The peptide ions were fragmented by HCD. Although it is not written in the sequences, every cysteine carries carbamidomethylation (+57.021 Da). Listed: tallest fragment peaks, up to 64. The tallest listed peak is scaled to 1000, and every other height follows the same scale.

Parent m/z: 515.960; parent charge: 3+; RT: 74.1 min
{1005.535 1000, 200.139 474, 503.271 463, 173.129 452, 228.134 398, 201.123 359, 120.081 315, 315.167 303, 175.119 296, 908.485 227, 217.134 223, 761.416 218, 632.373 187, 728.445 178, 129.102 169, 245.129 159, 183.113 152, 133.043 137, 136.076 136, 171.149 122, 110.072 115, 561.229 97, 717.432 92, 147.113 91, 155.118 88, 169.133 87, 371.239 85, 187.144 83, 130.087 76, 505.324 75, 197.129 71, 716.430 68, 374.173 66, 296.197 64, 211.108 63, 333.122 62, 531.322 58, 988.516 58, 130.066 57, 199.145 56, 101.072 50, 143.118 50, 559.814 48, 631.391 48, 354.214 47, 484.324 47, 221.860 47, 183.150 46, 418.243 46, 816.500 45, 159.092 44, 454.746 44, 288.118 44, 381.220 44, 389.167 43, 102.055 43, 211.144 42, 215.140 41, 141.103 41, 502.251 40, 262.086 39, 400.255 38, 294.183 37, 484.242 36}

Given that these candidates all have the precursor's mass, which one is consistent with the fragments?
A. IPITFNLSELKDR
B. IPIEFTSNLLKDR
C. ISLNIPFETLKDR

Select C (ISLNIPFETLKDR). Tally of matched b and y ions: 4 for A, 4 for B and 11 for C.

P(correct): 0.99
Identified fragments:
m/z 1005.535: y8
m/z 200.139: internal-LN-CO
m/z 503.271: y8++
m/z 173.129: a2
m/z 228.134: internal-LN
m/z 201.123: b2
m/z 120.081: Imm-F
m/z 315.167: internal-SLN
m/z 175.119: y1
m/z 908.485: y7
m/z 217.134: internal-PF-CO
m/z 761.416: y6
m/z 632.373: y5
m/z 245.129: internal-PF
m/z 183.113: b2-H2O
m/z 187.144: internal-TL-CO
m/z 197.129: internal-TL-H2O
m/z 374.173: internal-PFE
m/z 296.197: b3-H2O
m/z 531.322: y4
m/z 988.516: y8-NH3
m/z 559.814: y9++
m/z 183.150: internal-IP-CO
m/z 418.243: y3
m/z 454.746: y7++
m/z 102.055: Imm-E
m/z 211.144: internal-IP
m/z 215.140: internal-TL